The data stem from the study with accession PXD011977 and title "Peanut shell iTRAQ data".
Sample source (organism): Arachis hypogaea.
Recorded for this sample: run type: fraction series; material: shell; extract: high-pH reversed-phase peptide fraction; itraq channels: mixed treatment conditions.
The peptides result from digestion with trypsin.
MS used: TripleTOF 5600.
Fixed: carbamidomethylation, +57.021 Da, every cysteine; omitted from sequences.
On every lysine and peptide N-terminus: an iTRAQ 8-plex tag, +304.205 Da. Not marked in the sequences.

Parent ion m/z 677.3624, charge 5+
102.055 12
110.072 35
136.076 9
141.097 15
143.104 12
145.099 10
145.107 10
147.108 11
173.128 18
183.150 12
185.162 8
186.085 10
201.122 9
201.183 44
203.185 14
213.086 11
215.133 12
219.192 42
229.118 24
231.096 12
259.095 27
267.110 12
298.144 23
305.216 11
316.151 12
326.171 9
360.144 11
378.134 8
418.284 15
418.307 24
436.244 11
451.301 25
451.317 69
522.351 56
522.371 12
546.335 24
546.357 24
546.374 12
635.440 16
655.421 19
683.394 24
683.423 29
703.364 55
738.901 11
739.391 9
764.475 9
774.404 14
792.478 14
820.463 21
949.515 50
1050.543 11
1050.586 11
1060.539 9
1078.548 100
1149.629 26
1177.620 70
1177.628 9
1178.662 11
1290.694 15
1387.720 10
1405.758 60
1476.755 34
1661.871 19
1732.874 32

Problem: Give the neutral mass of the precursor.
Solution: 3381.776 Da [(m/z − 1.00728) × 5].

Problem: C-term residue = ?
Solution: That is lysine (K).

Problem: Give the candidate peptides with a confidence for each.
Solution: LQHHEEVIDAANAVIDSIETEELAK
How sure: near certain

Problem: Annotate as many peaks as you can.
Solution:
102.06 → Imm-E
110.07 → Imm-H
173.13 → int(SI-CO)
186.09 → int(AN)
201.12 → int(SI)
213.09 → int(ET-H2O)
229.12 → int(EV)
231.10 → int(ET)
316.15 → int(IDS)
451.32 → y1
522.35 → y2
546.36 → b2
635.44 → y3
655.42 → a3
683.42 → b3
703.36 → b9^2
738.90 → b10^2
764.48 → y4
774.40 → b11^2
792.48 → a4
820.46 → b4
949.52 → b5
1060.54 → b6-H2O
1078.55 → b6
1149.63 → a7
1177.63 → b7
1290.69 → b8
1387.72 → b9-H2O
1405.76 → b9
1476.76 → b10
1661.87 → b12
1732.87 → b13

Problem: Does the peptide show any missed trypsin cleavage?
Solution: None present.

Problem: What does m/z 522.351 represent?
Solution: The ion y2 accounts for m/z 522.351: the last 2 residues (AK), charge 1+.